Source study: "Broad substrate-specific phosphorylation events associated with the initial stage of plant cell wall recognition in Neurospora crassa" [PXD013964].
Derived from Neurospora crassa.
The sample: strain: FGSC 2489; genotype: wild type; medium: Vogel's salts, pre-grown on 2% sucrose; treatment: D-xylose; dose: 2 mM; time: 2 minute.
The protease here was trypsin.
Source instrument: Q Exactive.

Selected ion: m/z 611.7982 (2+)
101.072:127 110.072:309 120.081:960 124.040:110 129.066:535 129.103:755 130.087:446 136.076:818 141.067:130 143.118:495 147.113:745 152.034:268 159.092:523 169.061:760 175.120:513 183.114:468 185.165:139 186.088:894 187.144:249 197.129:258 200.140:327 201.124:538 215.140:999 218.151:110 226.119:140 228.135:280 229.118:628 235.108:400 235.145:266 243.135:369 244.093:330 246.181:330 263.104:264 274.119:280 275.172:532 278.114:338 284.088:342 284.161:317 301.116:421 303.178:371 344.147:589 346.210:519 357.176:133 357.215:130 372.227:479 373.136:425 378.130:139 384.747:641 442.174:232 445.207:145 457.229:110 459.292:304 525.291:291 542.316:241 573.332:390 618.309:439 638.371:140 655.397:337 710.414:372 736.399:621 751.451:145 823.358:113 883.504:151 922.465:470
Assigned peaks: 101.072: immonium Q, 129.103: y1-H2O+, 130.087: y1-NH3+, 136.076: immonium Y, 147.113: y1+, 159.092: immonium W, 169.061: b2-NH3+, 186.088: b2+, 200.140: y2-H2O+, 201.124: y2-NH3+, 218.151: y2+, 275.172: y3+, 284.088: b3-NH3+, 301.116: b3+, 346.210: y4+, 459.292: y5+, 573.332: y6+, 736.399: y7+, 922.465: y8+
Possible peptides:
1) GQDWYNLAGAK, 0.99
PTMs: none
Formula: C55H79N15O17
Mass error: +3.3 ppm
Bonds covered: 9 of 10
From protein: Transmembrane protein (NCU03263, Q7SEG5)
Location: 691-701
Species: Neurospora crassa
Neutral mass: 1221.582 Da
Residues whose order the peaks leave open: G1-Q2